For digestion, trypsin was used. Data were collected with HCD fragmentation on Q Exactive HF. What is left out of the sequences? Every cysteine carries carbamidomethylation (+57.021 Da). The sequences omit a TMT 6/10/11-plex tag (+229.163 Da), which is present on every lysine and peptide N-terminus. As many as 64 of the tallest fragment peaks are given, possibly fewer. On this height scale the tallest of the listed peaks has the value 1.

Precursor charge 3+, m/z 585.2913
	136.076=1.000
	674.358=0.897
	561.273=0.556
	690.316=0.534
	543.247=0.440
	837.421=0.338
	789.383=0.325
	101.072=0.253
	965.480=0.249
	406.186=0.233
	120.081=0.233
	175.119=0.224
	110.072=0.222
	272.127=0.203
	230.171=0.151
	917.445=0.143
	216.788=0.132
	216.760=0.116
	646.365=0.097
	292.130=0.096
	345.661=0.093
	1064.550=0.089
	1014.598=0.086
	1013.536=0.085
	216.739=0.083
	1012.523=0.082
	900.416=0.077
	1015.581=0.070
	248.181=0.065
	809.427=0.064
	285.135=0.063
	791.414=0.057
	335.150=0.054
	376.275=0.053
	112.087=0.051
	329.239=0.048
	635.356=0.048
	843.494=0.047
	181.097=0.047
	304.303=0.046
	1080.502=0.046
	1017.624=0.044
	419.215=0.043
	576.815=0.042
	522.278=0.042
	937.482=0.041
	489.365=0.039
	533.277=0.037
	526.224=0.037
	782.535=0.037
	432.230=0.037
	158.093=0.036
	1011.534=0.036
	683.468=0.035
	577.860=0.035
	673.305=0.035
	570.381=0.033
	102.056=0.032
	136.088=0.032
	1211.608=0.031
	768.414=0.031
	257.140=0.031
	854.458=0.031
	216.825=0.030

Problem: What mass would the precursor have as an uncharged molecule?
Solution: That works out to 1752.852 Da: (m/z − 1.00728) × 3.

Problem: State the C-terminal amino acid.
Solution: Arginine [R].

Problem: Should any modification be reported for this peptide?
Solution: None.

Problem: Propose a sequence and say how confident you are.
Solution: DSELYQVFHACR
How sure: 99%

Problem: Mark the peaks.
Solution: 175.119 -> y1, 335.150 -> y2, 406.186 -> y3, 543.247 -> y4, 272.127 -> y4++, 690.316 -> y5, 345.661 -> y5++, 789.383 -> y6, 917.445 -> y7, 1080.502 -> y8, 432.230 -> b2, 561.273 -> b3, 674.358 -> b4, 837.421 -> b5, 965.480 -> b6, 1064.550 -> b7, 1211.608 -> b8, 158.093 -> y1-NH3, 526.224 -> y4-NH3, 900.416 -> y7-NH3, 533.277 -> a3, 646.365 -> a4, 809.427 -> a5, 937.482 -> a6, 257.140 -> internal-FH-CO, 285.135 -> internal-FH, 292.130 -> internal-YQ, 101.072 -> imm Q, 102.056 -> imm E, 110.072 -> imm H, 112.087 -> imm R-NH3, 120.081 -> imm F, 136.076 -> imm Y, 230.171 -> intact tag

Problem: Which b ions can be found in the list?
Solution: b2, b3, b4, b5, b6, b7 and b8.